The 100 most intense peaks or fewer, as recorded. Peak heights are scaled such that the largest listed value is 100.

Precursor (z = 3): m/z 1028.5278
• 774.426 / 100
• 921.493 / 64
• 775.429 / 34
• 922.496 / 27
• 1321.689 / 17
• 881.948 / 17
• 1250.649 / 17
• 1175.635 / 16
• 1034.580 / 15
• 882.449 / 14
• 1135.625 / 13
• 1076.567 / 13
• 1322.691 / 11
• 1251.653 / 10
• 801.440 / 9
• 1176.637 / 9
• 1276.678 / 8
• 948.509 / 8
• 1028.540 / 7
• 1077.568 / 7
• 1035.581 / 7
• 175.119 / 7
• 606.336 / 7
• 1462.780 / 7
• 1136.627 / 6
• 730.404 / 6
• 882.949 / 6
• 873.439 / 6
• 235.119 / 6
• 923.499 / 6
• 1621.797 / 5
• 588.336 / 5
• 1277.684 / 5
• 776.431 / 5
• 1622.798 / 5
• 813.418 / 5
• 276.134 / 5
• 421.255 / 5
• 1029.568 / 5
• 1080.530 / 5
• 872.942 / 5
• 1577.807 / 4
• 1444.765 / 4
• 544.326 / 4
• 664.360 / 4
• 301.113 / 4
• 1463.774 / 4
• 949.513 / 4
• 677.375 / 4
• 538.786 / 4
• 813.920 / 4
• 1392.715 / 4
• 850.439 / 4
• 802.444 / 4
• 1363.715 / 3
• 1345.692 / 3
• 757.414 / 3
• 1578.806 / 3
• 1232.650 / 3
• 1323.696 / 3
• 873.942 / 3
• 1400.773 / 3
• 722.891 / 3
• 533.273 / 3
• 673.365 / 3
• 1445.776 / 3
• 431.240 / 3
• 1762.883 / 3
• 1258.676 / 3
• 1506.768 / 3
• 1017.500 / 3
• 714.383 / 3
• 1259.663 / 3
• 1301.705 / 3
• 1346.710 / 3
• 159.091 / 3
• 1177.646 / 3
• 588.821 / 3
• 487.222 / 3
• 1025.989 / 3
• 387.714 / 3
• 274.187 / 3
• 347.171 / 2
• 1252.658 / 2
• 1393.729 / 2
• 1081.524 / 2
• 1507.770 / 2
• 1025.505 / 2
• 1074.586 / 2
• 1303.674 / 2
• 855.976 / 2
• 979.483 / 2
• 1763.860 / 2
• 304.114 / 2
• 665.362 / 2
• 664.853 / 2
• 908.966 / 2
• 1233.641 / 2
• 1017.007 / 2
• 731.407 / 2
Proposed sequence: HPPVLWAFQVTSVDNAADTLFPAGQFVR
Confidence: 0.99
PTMs: none
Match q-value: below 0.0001
Organism: Bos taurus
Labelled peaks: y1 (175.119), y2 (274.187), y3 (421.255), y5 (606.336), y6 (677.375), y7 (774.426), y7^2 (387.714), y8 (921.493), y9 (1034.580), y10 (1135.625), y11 (1250.649), y12 (1321.689), y13 (1392.715), y14 (1506.768), y15 (1621.797), b2 (235.119), b4 (431.240), b5 (544.326), b6 (730.404), b7 (801.440), b8 (948.509), b9 (1076.567), b9^2 (538.786), b10 (1175.635), b11 (1276.678), b12 (1363.715), b13 (1462.780), b14 (1577.807), b16 (1762.883), b16^2 (881.948), b19^2 (1025.505), y11-18 (1232.650), y12-18 (1303.674), b11-18 (1258.676), b11-17 (1259.663), b12-18 (1345.692), b13-18 (1444.765), b13-18^2 (722.891), b16-18^2 (872.942), b16-17^2 (873.439), internal-FQ (276.134), internal-DNA (301.113), internal-AFQ (347.171), immonium W (159.091), b6 iso1 (731.407), y7 iso1 (775.429), y7 iso2 (776.431), b7 iso1 (802.444), b16-17^2 iso1 (873.942), b16^2 iso1 (882.449), b16^2 iso2 (882.949), y8 iso1 (922.496), y8 iso2 (923.499), b8 iso1 (949.513), y9 iso1 (1035.581), b9 iso1 (1077.568), y10 iso1 (1136.627), b10 iso1 (1176.637), b10 iso2 (1177.646), y11 iso1 (1251.653), y11 iso2 (1252.658), b11 iso1 (1277.684), y12 iso1 (1322.691), y12 iso2 (1323.696), y13 iso1 (1393.729), b13-18 iso1 (1445.776), b13 iso1 (1463.774), y14 iso1 (1507.770), b14 iso1 (1578.806), y15 iso1 (1622.798)
Likely co-fragmented peptide: NGSITQIPILTMPNDDITHPIPDLTGYITEGQIYVDR (4+), giving y5 (665.362), b7 (714.383), y7 (850.439), y8 (979.483), y9 (1080.530)

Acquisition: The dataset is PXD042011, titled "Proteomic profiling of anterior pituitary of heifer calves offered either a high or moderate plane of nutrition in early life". Organism(s): Bos taurus. Conditions of this sample: material: anterior pituitary; treatment: high plane of nutrition; time: 21 weeks of age. The sample was digested using trypsin. Precursors were fragmented using HCD; instrument: Q Exactive HF.